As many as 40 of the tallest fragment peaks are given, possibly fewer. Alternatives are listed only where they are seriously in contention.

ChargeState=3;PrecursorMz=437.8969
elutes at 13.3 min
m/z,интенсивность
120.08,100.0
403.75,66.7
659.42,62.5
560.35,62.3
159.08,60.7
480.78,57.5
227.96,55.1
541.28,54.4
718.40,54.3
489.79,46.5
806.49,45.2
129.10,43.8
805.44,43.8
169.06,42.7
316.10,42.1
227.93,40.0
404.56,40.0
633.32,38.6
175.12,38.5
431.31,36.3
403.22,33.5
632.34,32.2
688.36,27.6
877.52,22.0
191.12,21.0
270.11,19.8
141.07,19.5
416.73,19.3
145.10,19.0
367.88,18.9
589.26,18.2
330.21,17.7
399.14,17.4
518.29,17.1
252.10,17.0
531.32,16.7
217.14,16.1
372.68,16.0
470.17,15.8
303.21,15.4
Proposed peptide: EGM(ox)TAFVEKRK [0.99]
Modifications: oxidation on M3 | Formula: C56H94N16O18S | Precursor error: +2.7 ppm | Explained intensity: 53% | Cleavages seen: 7 of 10 | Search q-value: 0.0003 | Measured neutral mass: 1310.669 Da | Order not shown by the fragments: E1-M3, R10-K11
Assignments:
ion	m/z
y2	303.21
y3	431.31
y4	560.35
y5	659.42
y5^2	330.21
y6	806.49
y6^2	403.75
y7	877.52
y8^2	489.79
y1-18	129.10
y8-18^2	480.78
b2-18	169.06
b3-64	270.11
b3-18	316.10
b6-64	589.26
a2	159.08
F immonium	120.08

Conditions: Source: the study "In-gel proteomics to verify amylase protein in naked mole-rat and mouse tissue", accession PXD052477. The study's record names Mus musculus and Heterocephalus glaber. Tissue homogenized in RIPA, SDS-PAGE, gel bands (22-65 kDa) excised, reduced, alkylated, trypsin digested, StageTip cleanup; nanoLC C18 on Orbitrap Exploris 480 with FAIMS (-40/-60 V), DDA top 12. The sample: extract: in-gel tryptic digest. The protease here was trypsin. Fragmentation: HCD; instrument: Orbitrap Exploris 480.